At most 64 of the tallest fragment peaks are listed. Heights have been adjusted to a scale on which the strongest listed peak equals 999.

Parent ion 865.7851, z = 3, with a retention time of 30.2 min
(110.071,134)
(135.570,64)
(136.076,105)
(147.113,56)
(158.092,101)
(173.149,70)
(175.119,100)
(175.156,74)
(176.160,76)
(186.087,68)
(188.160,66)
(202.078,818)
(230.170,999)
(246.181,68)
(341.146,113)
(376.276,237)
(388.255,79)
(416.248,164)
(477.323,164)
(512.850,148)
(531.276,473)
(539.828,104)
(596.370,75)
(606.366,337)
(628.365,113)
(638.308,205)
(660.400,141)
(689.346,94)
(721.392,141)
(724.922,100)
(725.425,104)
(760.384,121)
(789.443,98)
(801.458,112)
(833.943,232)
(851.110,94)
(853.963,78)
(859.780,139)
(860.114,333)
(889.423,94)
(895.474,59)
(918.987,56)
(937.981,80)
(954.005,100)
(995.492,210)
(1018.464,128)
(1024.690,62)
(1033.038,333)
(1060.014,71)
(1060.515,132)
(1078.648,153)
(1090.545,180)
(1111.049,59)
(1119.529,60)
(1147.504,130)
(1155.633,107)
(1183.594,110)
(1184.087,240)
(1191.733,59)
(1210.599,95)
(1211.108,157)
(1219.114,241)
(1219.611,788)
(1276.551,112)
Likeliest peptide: (tmt)-WDGTAEEEEQIK(tmt)DETK(tmt), 99%
PTMs: a TMT 6/10/11-plex tag on the N-terminus, a TMT 6/10/11-plex tag on K12 and a TMT 6/10/11-plex tag on K16
Elemental formula: C104[13C]12H182N23[15N]3O40
Monoisotopic mass: 2594.3320 Da
Precursor mass error: +0.6 ppm
Cleavages seen: 14 of 15
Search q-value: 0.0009
Neutral mass: 2594.333 Da
Order not shown by the fragments: G3-T4
Fragment assignments: 230.170 cleaved tag, 376.276 y1, 388.255 a1, 416.248 b1, 477.323 y2, 531.276 b2, 539.828 y5^2, 596.370 y6^2, 606.366 y3, 660.400 y7^2, 689.346 b4, 721.392 y4, 724.922 y8^2, 725.425 y8^2 13C, 760.384 b5, 789.443 y9^2, 853.963 y10^2, 859.780 p-18^3, 860.114 p-17^3, 889.423 b6, 937.981 b12^2, 954.005 y12^2, 995.492 b13^2, 1018.464 b7, 1033.038 y14^2, 1060.014 b14^2, 1060.515 b14^2 13C, 1078.648 y5, 1090.545 y15^2, 1147.504 b8, 1191.733 y6, 1276.551 b9

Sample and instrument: The biological source of the sample is Chryseobacterium sp. P567. Experimental condition: strain: WX1; material: cells; time: 24 h; medium: doxycycline degradation medium. Digestion protease: trypsin. Spectra from Orbitrap Exploris 480, fragmentation method HCD.